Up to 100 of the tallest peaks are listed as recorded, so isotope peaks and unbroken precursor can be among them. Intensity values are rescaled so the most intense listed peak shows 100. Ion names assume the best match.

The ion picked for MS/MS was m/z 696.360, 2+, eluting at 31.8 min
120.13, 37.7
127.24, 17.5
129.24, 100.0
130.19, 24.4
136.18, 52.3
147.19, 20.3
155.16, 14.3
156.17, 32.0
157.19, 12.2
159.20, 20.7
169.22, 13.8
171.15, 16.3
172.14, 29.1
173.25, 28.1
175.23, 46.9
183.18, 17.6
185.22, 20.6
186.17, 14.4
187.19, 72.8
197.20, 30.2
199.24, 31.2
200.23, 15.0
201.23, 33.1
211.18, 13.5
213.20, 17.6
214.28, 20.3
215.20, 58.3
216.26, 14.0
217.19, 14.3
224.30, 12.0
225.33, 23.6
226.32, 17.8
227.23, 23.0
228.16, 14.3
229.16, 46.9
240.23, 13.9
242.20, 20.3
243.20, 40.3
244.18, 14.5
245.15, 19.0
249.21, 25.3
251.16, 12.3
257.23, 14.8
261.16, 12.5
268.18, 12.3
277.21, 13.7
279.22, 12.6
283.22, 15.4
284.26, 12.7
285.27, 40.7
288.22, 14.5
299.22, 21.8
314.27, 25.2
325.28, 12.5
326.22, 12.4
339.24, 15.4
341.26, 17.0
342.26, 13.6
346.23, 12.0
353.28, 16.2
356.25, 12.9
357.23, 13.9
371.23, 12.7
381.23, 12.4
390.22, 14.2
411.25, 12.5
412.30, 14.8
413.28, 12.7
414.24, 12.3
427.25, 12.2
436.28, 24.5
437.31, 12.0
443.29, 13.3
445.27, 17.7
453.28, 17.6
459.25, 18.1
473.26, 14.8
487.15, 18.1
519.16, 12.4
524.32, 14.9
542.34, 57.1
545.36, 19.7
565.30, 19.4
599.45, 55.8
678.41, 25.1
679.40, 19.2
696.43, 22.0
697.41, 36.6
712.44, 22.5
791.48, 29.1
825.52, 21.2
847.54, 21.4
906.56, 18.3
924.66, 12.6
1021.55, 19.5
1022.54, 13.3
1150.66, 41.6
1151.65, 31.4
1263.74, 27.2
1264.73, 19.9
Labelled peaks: y1+ 175.23, y3+ 436.28, y4+ 565.30, y5+ 678.41, y6+ 791.48, y7+ 906.56, y8+ 1021.55, y9+ 1150.66, y10+ 1263.74, b2+ 242.20, b3+ 371.23, b2-H2O+ 224.30, b2-NH3+ 225.33, b3-H2O+ 353.28, a2+ 214.28, imm. F 120.13, y8+ M+1 1022.54, y9+ M+1 1151.65, y10+ M+1 1264.73
Candidate: KLEDDILEFNR (confidence 0.99)
Modifications: none; Explained intensity: 20%; Bond coverage: 9 of 10; Neutral mass: 1390.705 Da; Stretches of unproven order: F9-N10

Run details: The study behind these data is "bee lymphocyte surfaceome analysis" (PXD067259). Source organism: Apis mellifera. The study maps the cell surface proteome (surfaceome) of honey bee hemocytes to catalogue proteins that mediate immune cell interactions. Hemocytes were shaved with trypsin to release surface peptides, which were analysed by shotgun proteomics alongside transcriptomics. The sample: material: hemocytes; extract: cell-surface tryptic shaving peptides. Peptides were produced with trypsin as the protease. The peptide ions were fragmented by HCD; the mass spectrometer was Orbitrap Exploris 240. Fragment masses are of low resolution, good to about 0.5 m/z.